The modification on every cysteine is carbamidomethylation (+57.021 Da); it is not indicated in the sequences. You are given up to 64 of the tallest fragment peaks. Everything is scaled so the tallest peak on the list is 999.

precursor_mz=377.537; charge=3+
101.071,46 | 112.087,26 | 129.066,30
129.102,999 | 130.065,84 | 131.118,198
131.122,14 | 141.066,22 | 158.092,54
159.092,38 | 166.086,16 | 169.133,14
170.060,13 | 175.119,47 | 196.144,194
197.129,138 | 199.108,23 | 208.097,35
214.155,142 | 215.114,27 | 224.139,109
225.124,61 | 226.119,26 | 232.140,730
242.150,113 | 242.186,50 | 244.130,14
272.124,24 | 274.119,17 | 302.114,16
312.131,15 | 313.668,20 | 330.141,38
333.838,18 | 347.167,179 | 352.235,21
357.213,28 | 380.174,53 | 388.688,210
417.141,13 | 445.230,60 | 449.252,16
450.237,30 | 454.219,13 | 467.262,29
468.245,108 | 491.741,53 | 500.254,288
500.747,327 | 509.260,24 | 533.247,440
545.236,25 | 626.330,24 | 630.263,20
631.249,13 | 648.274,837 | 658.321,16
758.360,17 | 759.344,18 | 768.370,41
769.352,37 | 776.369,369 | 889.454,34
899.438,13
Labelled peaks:
- y1 +R, 175.119
- y2 +G, 232.140
- y3 +N[Deamidated], 347.167
- y4 +W, 533.247
- y5 +D, 648.274
- y6 +K, 776.369
- y6 2+, 388.688
- y7 +L, 889.454
- y7 2+, 445.230
- y8 2+ +Q, 509.260
- b2 +IQ, 242.150
- b7 2+, 450.237
- y1-NH3, 158.092
- y2-NH3, 215.114
- y3-NH3, 330.141
- y5-H2O, 630.263
- y5-NH3, 631.249
- y6-H2O, 758.360
- y6-NH3, 759.344
- y6-NH3 2+, 380.174
- y8-H2O 2+, 500.254
- y8-NH3 2+, 500.747
- b2-H2O, 224.139
- b2-NH3, 225.124
- a2, 214.155
- int LK, 242.186
- int KD, 244.130
- int DW-CO, 274.119
- int DW, 302.114
- int LKD, 357.213
- int DWN[Deamidated], 417.141
- int KDWN[Deamidated], 545.236
- imm Q, 101.071
- imm R-NH3, 112.087
- imm W, 159.092
Best match: IQLKDWN[Deamidated]GR
Est. probability: 0.99
Chemical formula: C50H79N15O15
Backbone bonds with an ion: 8 of 8
From protein: Fibrinogen gamma chain (Fgg, Q8VCM7)

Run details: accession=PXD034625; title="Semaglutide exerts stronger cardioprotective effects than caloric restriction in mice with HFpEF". The specimen is from Mus musculus. The sample: material: blood plasma. For digestion, trypsin was used. The method of fragmentation was HCD.